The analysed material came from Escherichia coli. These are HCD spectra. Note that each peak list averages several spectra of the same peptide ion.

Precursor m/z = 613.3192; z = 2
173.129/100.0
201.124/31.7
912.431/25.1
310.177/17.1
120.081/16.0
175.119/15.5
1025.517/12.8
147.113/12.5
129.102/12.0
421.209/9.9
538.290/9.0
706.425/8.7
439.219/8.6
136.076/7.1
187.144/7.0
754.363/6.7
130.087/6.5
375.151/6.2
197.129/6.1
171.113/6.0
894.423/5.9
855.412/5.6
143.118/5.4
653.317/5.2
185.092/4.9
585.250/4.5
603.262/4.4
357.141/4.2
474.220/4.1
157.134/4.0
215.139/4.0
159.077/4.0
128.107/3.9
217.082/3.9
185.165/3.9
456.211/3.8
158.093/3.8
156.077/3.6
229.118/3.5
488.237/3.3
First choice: SIIGTTDVEYK
Reliability: firm
PTMs: none
Calculated monoisotopic mass: 1224.6238 Da
Matched intensity: 74%
Backbone bonds with an ion: 9 of 10
Residues the ladder does not order: S1-I2
Assigned peaks: 147.113 [y1], 310.177 [y2], 439.219 [y3], 538.290 [y4], 653.317 [y5], 754.363 [y6], 855.412 [y7], 912.431 [y8], 1025.517 [y9], 201.124 [b2], 129.102 [y1-H2O], 130.087 [y1-NH3], 421.209 [y3-H2O], 894.423 [y8-H2O], 173.129 [a2], 143.118 [internal IG-CO], 159.077 [internal GT], 171.113 [internal IG], 217.082 [internal TD], 229.118 [internal VE], 375.151 [internal GTTD], 136.076 [immonium Y]